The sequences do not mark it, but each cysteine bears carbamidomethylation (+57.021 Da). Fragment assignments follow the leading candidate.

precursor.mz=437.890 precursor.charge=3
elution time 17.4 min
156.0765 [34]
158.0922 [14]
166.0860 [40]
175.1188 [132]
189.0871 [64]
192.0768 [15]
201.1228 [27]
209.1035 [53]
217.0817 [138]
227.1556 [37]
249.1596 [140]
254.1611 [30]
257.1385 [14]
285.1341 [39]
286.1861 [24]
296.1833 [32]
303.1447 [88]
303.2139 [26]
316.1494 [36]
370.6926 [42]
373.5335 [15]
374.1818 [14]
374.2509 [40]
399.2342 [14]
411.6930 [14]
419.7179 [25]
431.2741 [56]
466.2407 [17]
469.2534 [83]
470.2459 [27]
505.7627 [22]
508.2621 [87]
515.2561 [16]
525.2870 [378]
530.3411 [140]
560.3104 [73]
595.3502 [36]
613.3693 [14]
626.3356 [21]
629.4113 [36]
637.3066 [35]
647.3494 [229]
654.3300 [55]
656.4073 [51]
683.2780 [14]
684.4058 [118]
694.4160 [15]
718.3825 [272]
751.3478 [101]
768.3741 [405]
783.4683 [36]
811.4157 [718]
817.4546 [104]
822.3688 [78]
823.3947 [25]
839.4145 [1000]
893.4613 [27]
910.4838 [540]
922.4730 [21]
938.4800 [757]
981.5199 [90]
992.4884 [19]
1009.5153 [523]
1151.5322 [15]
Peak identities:
- 166.0860: y1
- 209.1035: int. AH
- 254.1611: int. RP
- 285.1341: y2-H2O
- 296.1833: b2-NH3
- 303.1447: y2
- 374.1818: y3
- 411.6930: b7-NH3^2+
- 508.2621: b4-NH3
- 525.2870: b4
- 626.3356: a5
- 637.3066: b5-NH3
- 654.3300: b5
- 751.3478: b6-NH3
- 768.3741: b6
- 811.4157: a7
- 839.4145: b7
- 910.4838: a8
- 938.4800: b8
- 981.5199: a9
- 992.4884: b9-NH3
- 1009.5153: b9
Interpretation: RRPDENAVAHF
Probability correct: 99%
Other contenders: none close
Modified residues: none; Elemental formula: C56H86N20O17; Monoisotopic mass: 1310.6480 Da; Bonds covered: 7 of 10; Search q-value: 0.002; Specificity: one end was not made by the enzyme

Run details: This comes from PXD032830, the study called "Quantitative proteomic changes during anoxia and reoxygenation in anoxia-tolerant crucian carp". The study asks how the proteome of the anoxia-tolerant crucian carp responds to anoxia and reoxygenation. Brain, heart and liver from fish kept in normoxia, five days of anoxia, or five days of anoxia plus one day of reoxygenation (six fish per group) were analysed by label-free proteomics. Sample details: organism: Carassius carassius. The digesting enzyme was trypsin. Which instrument? Q Exactive.